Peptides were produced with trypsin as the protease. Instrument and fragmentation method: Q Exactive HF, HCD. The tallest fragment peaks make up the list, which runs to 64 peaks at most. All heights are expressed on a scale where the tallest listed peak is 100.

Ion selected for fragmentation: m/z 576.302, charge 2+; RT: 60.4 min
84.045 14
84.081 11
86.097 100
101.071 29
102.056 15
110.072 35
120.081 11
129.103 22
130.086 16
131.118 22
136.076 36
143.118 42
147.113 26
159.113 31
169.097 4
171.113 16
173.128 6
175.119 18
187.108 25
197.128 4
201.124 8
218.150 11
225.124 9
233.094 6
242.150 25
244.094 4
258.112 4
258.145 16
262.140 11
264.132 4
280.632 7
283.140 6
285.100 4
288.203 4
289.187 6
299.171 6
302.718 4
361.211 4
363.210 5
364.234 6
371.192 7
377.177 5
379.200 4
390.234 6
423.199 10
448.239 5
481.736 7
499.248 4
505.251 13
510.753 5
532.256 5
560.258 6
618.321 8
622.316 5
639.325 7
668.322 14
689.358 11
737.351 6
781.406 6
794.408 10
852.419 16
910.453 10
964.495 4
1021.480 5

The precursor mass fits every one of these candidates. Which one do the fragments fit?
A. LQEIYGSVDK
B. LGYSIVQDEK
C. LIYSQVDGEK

Option A: LQEIYGSVDK. Totals of matched b and y ions: 9 for A, 3 for B and 2 for C.

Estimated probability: 99%
Peak annotations:
- 84.045: imm E-H2O
- 84.081: imm K-NH3
- 86.097: imm L/I
- 101.071: imm Q
- 102.056: imm E
- 129.103: y1-H2O
- 130.086: y1-NH3
- 136.076: imm Y
- 147.113: y1
- 225.124: b2-NH3
- 242.150: b2
- 262.140: y2
- 361.211: y3
- 371.192: b3
- 448.239: y4
- 510.753: y9-H2O^2
- 668.322: y6
- 781.406: y7
- 910.453: y8
- 1021.480: y9-NH3